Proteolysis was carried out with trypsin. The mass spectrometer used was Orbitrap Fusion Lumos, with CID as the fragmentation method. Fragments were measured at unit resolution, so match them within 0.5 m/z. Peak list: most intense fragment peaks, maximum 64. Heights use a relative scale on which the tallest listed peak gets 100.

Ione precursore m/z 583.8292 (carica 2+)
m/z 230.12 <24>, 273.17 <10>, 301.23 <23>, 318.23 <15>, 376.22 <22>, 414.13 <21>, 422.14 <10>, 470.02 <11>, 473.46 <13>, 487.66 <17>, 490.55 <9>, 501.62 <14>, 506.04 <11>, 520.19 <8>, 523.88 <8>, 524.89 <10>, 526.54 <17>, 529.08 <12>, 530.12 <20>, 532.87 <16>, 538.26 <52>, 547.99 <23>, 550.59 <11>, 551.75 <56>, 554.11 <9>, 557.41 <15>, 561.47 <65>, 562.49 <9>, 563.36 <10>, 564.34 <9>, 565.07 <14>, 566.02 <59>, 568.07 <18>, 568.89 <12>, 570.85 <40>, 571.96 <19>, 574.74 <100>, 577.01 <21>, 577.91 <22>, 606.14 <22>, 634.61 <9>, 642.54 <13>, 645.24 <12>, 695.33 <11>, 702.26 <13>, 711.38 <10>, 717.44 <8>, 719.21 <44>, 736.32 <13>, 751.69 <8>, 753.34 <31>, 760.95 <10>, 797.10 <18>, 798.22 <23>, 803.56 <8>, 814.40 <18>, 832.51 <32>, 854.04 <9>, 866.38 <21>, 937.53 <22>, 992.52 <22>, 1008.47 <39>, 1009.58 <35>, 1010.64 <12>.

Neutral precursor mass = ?
The value is 1165.644 Da, the product of (m/z − 1.00728) and 2.

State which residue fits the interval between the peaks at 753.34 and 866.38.
The spacing of 113.04 matches leucine or isoleucine (L/I), whose residue mass is 113.08.

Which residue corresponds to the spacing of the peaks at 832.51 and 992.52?
Observed difference: 160.01. Matching residue: cysteine (C) with carbamidomethylation. Residue mass: 160.03.

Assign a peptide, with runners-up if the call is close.
1. (+229.16)-ALFGTIC(+57.02)R, 99%

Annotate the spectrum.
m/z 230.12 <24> none, 273.17 <10> a1, 301.23 <23> b1, 318.23 <15> none, 376.22 <22> none, 414.13 <21> b2, 422.14 <10> none, 470.02 <11> none, 473.46 <13> none, 487.66 <17> none, 490.55 <9> none, 501.62 <14> none, 506.04 <11> none, 520.19 <8> none, 523.88 <8> none, 524.89 <10> none, 526.54 <17> none, 529.08 <12> none, 530.12 <20> none, 532.87 <16> none, 538.26 <52> none, 547.99 <23> none, 550.59 <11> none, 551.75 <56> none, 554.11 <9> none, 557.41 <15> none, 561.47 <65> b3, 562.49 <9> b3 isotope, 563.36 <10> none, 564.34 <9> none, 565.07 <14> none, 566.02 <59> none, 568.07 <18> none, 568.89 <12> none, 570.85 <40> none, 571.96 <19> none, 574.74 <100> precursor-H2O 2+, 577.01 <21> none, 577.91 <22> none, 606.14 <22> y5, 634.61 <9> none, 642.54 <13> none, 645.24 <12> none, 695.33 <11> none, 702.26 <13> none, 711.38 <10> none, 717.44 <8> none, 719.21 <44> b5, 736.32 <13> y6-NH3, 751.69 <8> none, 753.34 <31> y6, 760.95 <10> none, 797.10 <18> none, 798.22 <23> none, 803.56 <8> none, 814.40 <18> b6-H2O, 832.51 <32> b6, 854.04 <9> none, 866.38 <21> y7, 937.53 <22> none, 992.52 <22> b7, 1008.47 <39> none, 1009.58 <35> none, 1010.64 <12> none.

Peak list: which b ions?
b1, b2, b3, b5, b6 and b7.